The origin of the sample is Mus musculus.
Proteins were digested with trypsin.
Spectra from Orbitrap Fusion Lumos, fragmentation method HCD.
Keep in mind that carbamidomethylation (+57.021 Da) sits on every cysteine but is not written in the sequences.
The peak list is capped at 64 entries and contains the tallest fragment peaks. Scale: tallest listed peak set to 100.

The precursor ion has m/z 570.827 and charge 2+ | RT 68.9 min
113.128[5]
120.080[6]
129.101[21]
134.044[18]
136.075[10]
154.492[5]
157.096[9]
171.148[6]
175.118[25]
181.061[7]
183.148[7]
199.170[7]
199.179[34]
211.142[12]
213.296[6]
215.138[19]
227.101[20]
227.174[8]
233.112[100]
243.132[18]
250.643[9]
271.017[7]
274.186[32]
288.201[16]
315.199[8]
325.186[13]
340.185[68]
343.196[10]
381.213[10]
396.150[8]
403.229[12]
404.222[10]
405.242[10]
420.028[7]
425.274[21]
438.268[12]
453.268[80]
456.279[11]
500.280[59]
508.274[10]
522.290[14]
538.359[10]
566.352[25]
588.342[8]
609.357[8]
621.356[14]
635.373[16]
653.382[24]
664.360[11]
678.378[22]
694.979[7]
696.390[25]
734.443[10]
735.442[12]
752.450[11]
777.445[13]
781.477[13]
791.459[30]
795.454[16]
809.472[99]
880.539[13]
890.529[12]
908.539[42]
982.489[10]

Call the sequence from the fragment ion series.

Precursor m/z = 570.827, charge = 2+, neutral mass = 1139.639 Da.

b series from the N-terminal end, starting value H+ (1.007):
b2 211.142: +210.135 = a gap (could be L/I + P, in either order)
b3 340.185: +129.043 = E
b4 453.268: +113.083 = L/I
b5 566.352: +113.084 = L/I
b6 653.382: +87.030 = S
b7 752.450: +99.068 = V
b8 809.472: +57.022 = G
b9 908.539: +99.067 = V
From the last b ion to the whole peptide (MH+ - H2O): 214.10 = a gap (could be D + V, in either order)

These singly charged ions give only part of the sequence: <gap 210.135>ELLSVGV<gap 214.10>. L is written for L/I.

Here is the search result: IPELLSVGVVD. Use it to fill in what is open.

The gap of 210.135 is IP, calculated 210.137.
The gap of 214.10 is VD, calculated 214.095.
Its calculated mass is 1139.644 Da, and the precursor gives 1139.639.

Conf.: high
Labelled peaks:
mz,ion
129.101,int(VG-CO)
134.044,y1
157.096,int(VG)
183.148,a2
199.179,int(LL-CO)
211.142,b2
215.138,int(EL-CO)
227.101,int(PE)
227.174,int(LL)
233.112,y2
243.132,int(EL)
340.185,b3
343.196,int(SVGV)
425.274,a4
453.268,b4
538.359,a5
566.352,b5
635.373,b6-H2O
653.382,b6
734.443,b7-H2O
752.450,b7
781.477,a8
791.459,b8-H2O
809.472,b8
880.539,a9
890.529,b9-H2O
908.539,b9